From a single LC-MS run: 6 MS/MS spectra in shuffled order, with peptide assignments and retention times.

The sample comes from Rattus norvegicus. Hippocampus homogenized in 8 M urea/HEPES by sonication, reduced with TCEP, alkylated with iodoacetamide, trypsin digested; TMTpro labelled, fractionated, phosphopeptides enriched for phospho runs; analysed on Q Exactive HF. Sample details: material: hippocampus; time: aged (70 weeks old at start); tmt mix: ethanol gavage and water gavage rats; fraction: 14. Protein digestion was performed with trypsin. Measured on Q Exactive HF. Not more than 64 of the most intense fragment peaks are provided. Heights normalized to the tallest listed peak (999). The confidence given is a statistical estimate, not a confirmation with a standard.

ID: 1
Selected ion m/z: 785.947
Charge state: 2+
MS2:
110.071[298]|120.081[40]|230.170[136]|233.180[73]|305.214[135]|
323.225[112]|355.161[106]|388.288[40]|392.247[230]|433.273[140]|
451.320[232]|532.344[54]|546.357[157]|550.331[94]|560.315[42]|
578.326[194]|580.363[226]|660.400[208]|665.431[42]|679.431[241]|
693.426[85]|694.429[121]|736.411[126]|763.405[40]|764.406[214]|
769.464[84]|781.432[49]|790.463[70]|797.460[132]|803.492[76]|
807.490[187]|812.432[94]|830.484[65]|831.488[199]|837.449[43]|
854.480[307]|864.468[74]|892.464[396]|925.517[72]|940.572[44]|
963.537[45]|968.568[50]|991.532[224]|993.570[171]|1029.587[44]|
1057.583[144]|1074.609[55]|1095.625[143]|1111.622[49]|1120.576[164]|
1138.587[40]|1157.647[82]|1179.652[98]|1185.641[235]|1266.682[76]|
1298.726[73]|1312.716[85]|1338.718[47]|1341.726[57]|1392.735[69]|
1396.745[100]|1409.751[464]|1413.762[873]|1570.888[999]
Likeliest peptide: [TMTpro]-SWWQVEK[TMTpro], 99%
Fragment matches: 305.214 is intact tag, 392.247 is b1, 451.320 is y1, 550.331 is a2, 560.315 is b2-H2O, 578.326 is b2, 580.363 is y2, 679.431 is y3, 736.411 is a3, 764.406 is b3, 790.463 is y4-NH3, 807.490 is y4, 864.468 is a4, 892.464 is b4, 963.537 is a5, 991.532 is b5, 993.570 is y5, 1120.576 is b6, 1179.652 is y6, 1570.888 is parent
Retention time: 70.1 min

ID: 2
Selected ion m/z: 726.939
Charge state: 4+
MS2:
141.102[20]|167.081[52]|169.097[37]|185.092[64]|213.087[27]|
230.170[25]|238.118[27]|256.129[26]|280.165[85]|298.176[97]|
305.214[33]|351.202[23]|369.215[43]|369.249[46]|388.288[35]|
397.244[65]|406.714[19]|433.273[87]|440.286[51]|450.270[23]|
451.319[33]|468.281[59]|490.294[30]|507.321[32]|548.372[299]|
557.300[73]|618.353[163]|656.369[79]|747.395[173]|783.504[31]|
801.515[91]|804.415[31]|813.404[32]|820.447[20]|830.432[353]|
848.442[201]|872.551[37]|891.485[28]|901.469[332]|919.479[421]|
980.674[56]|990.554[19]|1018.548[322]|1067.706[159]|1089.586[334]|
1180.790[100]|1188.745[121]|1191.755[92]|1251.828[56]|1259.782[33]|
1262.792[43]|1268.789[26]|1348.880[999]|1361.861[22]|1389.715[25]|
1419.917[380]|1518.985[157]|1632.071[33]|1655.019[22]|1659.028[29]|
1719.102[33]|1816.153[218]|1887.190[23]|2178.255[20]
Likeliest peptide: [TMTpro]-QGQETAVAPSLVAPALSK[TMTpro]PK[TMTpro], 99%
Fragment matches: 141.102 is internal AP-CO, 167.081 is internal PS-H2O, 169.097 is internal AP, 185.092 is internal PS, 238.118 is internal APS-H2O, 256.129 is internal APS, 280.165 is internal PSL-H2O, 298.176 is internal PSL, 305.214 is intact tag, 369.215 is internal APSL, 397.244 is internal PSLV, 433.273 is b1, 451.319 is y1, 468.281 is internal PSLVA, 490.294 is b2, 548.372 is y2, 618.353 is b3, 747.395 is b4, 801.515 is internal PALSK[TMTpro], 820.447 is a5, 830.432 is b5-H2O, 848.442 is b5, 891.485 is a6, 901.469 is b6-H2O, 919.479 is b6, 980.674 is y3, 990.554 is a7, 1018.548 is b7, 1067.706 is y4, 1089.586 is b8, 1180.790 is y5, 1251.828 is y6, 1348.880 is y7, 1419.917 is y8, 1518.985 is y9, 1632.071 is y10, 1719.102 is y11, 1816.153 is y12, 1887.190 is y13
Retention time: 68.1 min

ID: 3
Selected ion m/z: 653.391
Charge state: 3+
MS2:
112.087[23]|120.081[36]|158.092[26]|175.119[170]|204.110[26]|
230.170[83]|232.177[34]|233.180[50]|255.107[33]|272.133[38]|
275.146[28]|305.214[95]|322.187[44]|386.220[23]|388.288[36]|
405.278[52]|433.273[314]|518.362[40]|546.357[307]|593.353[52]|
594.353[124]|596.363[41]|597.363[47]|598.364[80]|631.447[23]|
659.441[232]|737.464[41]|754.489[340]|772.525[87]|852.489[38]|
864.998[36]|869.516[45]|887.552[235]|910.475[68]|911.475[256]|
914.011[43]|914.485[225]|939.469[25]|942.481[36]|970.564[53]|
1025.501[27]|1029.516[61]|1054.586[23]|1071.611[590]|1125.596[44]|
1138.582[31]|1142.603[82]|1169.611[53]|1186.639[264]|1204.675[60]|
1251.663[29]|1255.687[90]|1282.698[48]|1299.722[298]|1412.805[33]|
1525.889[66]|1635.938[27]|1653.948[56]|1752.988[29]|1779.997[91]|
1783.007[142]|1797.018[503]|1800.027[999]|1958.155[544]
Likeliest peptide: [TMTpro]-QLLLDTTDK[TMTpro]FR, 99%
Fragment matches: 112.087 is Imm-R-NH3, 120.081 is Imm-F, 158.092 is y1-NH3, 175.119 is y1, 305.214 is intact tag, 322.187 is y2, 405.278 is a1, 433.273 is b1, 518.362 is a2, 546.357 is b2, 631.447 is a3, 659.441 is b3, 737.464 is y3-NH3, 754.489 is y3, 772.525 is b4, 852.489 is y4-NH3, 869.516 is y4, 887.552 is b5, 970.564 is y5, 1054.586 is y6-NH3, 1071.611 is y6, 1169.611 is y7-NH3, 1186.639 is y7, 1204.675 is b8, 1282.698 is y8-NH3, 1299.722 is y8, 1412.805 is y9, 1525.889 is y10, 1958.155 is parent
Retention time: 69.3 min

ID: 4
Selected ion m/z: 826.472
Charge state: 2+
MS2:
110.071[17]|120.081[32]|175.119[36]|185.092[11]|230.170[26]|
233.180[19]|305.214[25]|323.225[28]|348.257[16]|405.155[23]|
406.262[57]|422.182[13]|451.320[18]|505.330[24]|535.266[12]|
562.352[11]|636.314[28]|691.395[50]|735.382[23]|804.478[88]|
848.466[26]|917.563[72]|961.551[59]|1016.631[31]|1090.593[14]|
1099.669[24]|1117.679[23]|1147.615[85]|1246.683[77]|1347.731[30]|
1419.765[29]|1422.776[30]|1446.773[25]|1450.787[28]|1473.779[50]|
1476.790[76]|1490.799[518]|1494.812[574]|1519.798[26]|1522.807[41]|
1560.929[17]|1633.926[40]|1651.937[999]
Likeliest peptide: [TMTpro]-TVGELLVTIC[Carbamidomethyl]SR, 99%
Fragment matches: 175.119 is y1, 305.214 is intact tag, 405.155 is y3-NH3, 406.262 is b1, 422.182 is y3, 505.330 is b2, 535.266 is y4, 562.352 is b3, 636.314 is y5, 691.395 is b4, 735.382 is y6, 804.478 is b5, 848.466 is y7, 917.563 is b6, 961.551 is y8, 1016.631 is b7, 1090.593 is y9, 1099.669 is b8-H2O, 1117.679 is b8, 1147.615 is y10, 1246.683 is y11, 1651.937 is parent
Retention time: 84.3 min

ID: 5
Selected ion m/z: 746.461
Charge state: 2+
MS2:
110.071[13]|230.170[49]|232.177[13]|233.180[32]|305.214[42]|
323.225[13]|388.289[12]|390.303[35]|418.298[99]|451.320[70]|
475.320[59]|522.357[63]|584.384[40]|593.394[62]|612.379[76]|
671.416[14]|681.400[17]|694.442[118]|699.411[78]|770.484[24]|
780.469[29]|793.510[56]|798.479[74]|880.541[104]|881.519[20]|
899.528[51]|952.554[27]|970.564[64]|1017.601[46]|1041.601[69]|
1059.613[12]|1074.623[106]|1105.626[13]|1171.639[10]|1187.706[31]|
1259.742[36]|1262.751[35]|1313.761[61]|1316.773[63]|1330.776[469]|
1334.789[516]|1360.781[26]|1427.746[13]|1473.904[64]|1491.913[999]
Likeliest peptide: [TMTpro]-LGHSVTAAK[TMTpro], 99%
Fragment matches: 110.071 is Imm-H, 305.214 is intact tag, 390.303 is a1, 418.298 is b1, 451.320 is y1, 475.320 is b2, 522.357 is y2, 584.384 is a3, 593.394 is y3, 612.379 is b3, 671.416 is a4, 681.400 is b4-H2O, 694.442 is y4, 699.411 is b4, 770.484 is a5, 780.469 is b5-H2O, 793.510 is y5, 798.479 is b5, 880.541 is y6, 881.519 is b6-H2O, 899.528 is b6, 952.554 is b7-H2O, 970.564 is b7, 1017.601 is y7, 1041.601 is b8, 1074.623 is y8, 1491.913 is parent
Retention time: 33.8 min

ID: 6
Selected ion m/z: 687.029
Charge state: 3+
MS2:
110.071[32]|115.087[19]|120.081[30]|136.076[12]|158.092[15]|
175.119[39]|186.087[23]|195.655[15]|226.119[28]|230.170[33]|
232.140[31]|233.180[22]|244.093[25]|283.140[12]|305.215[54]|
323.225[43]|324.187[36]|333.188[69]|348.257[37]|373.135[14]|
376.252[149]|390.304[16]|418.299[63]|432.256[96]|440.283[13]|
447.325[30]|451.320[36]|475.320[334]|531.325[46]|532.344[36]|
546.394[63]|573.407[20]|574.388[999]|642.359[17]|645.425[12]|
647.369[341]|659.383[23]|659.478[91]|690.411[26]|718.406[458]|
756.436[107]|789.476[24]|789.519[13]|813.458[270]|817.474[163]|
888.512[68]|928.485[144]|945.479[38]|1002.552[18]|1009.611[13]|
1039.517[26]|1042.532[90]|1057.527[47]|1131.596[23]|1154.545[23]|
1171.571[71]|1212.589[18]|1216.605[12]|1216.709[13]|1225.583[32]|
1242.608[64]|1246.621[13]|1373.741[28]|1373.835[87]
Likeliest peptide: [TMTpro]-INDAVANEDGPQVVTGR, 99%
Fragment matches: 158.092 is y1-NH3, 175.119 is y1, 186.087 is internal AN, 226.119 is internal PQ, 232.140 is y2, 244.093 is internal NE, 283.140 is internal GPQ, 305.215 is intact tag, 333.188 is y3, 390.304 is a1, 418.299 is b1, 432.256 is y4, 531.325 is y5, 532.344 is b2, 642.359 is y6-NH3, 647.369 is b3, 659.383 is y6, 690.411 is a4, 718.406 is b4, 756.436 is y7, 789.476 is a5, 813.458 is y8, 817.474 is b5, 888.512 is b6, 928.485 is y9, 1002.552 is b7, 1039.517 is y10-H2O, 1057.527 is y10, 1131.596 is b8, 1154.545 is y11-NH3, 1171.571 is y11, 1225.583 is y12-NH3, 1242.608 is y12, 1246.621 is b9
Retention time: 55.3 min